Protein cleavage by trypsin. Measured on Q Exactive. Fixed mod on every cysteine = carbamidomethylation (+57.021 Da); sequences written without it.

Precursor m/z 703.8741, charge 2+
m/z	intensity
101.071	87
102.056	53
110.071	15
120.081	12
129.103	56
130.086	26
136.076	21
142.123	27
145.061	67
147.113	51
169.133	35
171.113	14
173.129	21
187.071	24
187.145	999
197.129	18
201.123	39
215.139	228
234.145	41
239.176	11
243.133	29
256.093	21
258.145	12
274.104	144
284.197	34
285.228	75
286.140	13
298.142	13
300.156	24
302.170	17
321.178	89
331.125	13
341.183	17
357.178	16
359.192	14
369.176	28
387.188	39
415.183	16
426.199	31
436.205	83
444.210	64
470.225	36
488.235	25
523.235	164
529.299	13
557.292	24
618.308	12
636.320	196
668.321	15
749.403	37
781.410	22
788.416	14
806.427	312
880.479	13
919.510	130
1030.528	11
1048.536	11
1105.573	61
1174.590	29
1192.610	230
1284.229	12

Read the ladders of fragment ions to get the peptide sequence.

The precursor ion (m/z 703.8741, charge 2+) has a neutral mass of 1405.734 Da.

y series read C-terminus first; origin at water plus a proton (19.018):
y1 147.113: +128.095 = K
y2 234.145: +87.032 = S
y3 321.178: +87.033 = S
y4 436.205: +115.027 = D
y5 523.235: +87.030 = S
y6 636.320: +113.085 = L/I
y7 749.403: +113.083 = L/I
y8 806.427: +57.024 = G
y9 919.510: +113.083 = L/I
y? 1105.573: +186.063 = a gap that may be W, or A + D, or E + G (this step gives no order)
y? 1192.610: +87.037 = S
Last y ion to whole peptide (MH+): 214.13 = a gap that may be L/I + T (this step gives no order)

For the b series, read from the N-terminus and start from a proton (1.007):
b2 215.139: +214.132 = a gap that may be L/I + T (this step gives no order)
b3 302.170: +87.031 = S
b4 359.192: +57.022 = G
b5 488.235: +129.043 = E

Reading, N- to C-terminus: <214.132>SGELGLLSDSSK (unresolved stretches are given as masses). L is written for L/I.

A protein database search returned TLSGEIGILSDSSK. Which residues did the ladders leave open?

214.132 = TL (calculated 214.132)
Its calculated mass is 1405.730 Da, and the precursor gives 1405.734.

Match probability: 0.99
Annotation:
147.113,y1+ +K
234.145,y2+ +S
321.178,y3+ +S
436.205,y4+ +D
523.235,y5+ +S
636.320,y6+ +L
749.403,y7+ +I
806.427,y8+ +G
919.510,y9+ +I
1105.573,y11+ +GE
1192.610,y12+ +S
215.139,b2+ +TL
302.170,b3+ +S
359.192,b4+ +G
488.235,b5+ +E
129.103,y1-H2O+
130.086,y1-NH3+
618.308,y6-H2O+
788.416,y8-H2O+
1174.590,y12-H2O+
197.129,b2-H2O+
341.183,b4-H2O+
470.225,b5-H2O+
187.145,a2+
145.061,int. SG
173.129,int. LS-CO
187.071,int. GE
201.123,int. LS
243.133,int. EI
256.093,int. SGE-H2O
258.145,int. LSG
274.104,int. SGE
284.197,int. IGI
300.156,int. GEI
357.178,int. GEIG
387.188,int. LSGE
102.056,immonium E
Likely also present: IGDEIVITAYGEK (2+), giving b2+ 171.113, b3+ 286.140, b4+ 415.183, y6+ 668.321, y7+ 781.410, y8+ 880.479